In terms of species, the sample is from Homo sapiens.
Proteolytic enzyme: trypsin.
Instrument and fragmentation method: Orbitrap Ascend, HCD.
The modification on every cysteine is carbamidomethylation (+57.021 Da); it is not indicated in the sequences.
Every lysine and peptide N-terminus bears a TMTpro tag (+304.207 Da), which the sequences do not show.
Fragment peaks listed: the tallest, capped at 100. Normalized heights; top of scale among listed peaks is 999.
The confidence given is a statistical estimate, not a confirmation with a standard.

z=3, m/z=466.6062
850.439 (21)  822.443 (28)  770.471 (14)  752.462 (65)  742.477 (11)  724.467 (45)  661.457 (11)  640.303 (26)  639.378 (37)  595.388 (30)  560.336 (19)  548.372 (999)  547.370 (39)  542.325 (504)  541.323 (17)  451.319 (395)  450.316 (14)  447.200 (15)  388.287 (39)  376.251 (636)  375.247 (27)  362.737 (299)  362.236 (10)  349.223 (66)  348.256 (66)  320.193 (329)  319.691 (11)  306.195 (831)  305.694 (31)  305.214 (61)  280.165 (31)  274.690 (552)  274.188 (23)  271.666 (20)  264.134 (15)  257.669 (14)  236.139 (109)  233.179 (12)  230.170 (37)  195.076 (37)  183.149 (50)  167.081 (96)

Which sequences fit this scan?
APS[+79.9663]PLPK (prob. 0.99)

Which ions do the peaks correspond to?
451.319 = y1, 548.372 = y2, 274.690 = y2++, 661.457 = y3, 376.251 = b1, 640.303 = b3, 850.439 = b5, 542.325 = b3-H3PO4, 639.378 = b4-H3PO4, 752.462 = b5-H3PO4, 348.256 = a1, 822.443 = a5, 305.214 = cleaved tag

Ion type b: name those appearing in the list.
b1, b3 and b5.

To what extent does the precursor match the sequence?
Computed m/z 466.6065, giving -0.6 ppm error.